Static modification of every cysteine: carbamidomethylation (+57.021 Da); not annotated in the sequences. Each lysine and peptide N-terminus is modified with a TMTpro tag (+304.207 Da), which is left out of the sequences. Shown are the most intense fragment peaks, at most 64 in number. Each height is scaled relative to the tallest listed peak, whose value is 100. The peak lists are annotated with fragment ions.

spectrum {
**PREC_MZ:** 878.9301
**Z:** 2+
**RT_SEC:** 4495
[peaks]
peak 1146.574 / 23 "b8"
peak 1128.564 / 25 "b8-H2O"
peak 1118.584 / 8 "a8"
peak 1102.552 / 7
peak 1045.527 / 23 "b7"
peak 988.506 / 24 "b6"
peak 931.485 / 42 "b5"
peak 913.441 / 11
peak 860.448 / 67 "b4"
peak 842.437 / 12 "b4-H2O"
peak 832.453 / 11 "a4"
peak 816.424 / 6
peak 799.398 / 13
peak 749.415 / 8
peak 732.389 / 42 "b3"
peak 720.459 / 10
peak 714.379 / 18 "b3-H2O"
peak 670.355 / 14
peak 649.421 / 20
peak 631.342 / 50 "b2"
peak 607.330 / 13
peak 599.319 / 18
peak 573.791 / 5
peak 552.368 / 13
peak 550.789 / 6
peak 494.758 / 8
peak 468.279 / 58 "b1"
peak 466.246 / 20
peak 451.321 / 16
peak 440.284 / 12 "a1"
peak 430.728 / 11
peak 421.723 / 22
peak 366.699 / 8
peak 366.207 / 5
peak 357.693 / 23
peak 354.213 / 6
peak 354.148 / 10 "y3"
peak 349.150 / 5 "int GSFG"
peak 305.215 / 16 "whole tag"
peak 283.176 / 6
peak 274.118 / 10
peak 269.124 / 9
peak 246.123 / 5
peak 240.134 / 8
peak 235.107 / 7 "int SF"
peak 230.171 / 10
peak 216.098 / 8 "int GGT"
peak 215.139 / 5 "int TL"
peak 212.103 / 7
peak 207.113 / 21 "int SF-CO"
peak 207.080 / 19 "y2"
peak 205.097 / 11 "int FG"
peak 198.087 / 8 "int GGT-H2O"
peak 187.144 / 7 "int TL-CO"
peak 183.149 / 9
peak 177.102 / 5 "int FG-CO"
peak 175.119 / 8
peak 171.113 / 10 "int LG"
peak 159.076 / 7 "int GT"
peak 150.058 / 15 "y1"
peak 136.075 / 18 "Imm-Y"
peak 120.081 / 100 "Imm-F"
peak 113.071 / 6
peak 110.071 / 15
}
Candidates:
1) YYTQAGGTLGSFGM (confidence 0.99)
Mass error: -0.3 ppm; Bond coverage: 11 of 13; Protein match: Gamma-tubulin complex component 4 (TUBGCP4, Q9UGJ1); Taxon: Homo sapiens; Residues whose order the peaks leave open: L9-S11

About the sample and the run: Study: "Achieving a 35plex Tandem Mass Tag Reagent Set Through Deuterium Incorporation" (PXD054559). Source species: Homo sapiens. Conditions of this sample: material: cells. Protease used: trypsin. Fragmentation type: HCD.